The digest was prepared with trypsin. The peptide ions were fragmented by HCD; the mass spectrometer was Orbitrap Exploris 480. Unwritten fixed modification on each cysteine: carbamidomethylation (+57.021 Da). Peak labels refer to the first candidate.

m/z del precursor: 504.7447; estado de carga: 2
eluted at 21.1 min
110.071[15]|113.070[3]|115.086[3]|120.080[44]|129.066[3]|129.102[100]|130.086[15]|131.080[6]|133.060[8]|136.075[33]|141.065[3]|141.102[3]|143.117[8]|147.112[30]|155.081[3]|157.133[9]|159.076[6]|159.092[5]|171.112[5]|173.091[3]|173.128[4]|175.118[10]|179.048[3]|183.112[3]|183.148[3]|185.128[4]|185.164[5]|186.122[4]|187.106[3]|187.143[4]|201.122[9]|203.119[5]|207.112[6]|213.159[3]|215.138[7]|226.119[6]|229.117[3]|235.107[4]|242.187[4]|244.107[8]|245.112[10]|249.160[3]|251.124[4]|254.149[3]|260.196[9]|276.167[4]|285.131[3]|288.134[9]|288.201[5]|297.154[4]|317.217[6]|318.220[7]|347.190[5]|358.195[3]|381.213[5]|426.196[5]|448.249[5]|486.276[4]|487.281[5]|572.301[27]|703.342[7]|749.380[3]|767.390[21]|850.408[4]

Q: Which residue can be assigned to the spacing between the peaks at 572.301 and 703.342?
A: A difference of 131.041 is observed; it matches methionine (M), residue mass 131.040.

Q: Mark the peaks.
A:
147.112 → y1 +K
347.190 → y3 +AE
572.301 → y5 +PQ
703.342 → y6 +M
850.408 → y7 +F
159.076 → b2 +AS
129.102 → y1-H2O
130.086 → y1-NH3
141.065 → b2-H2O
288.134 → b3-H2O
131.080 → a2
297.154 → internal PQA
426.196 → internal PQAE
120.080 → immonium F

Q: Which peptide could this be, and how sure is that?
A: ASFMPQAEK (firm)

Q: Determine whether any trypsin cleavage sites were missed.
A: None.

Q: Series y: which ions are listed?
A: y1, y3, y5, y6 and y7.

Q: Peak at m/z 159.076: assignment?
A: m/z 159.076 is b2: the first 2 residues (AS), charge 1+.

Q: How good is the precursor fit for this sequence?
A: The calculated m/z equals 504.7446; accordingly, the error equals +0.2 ppm.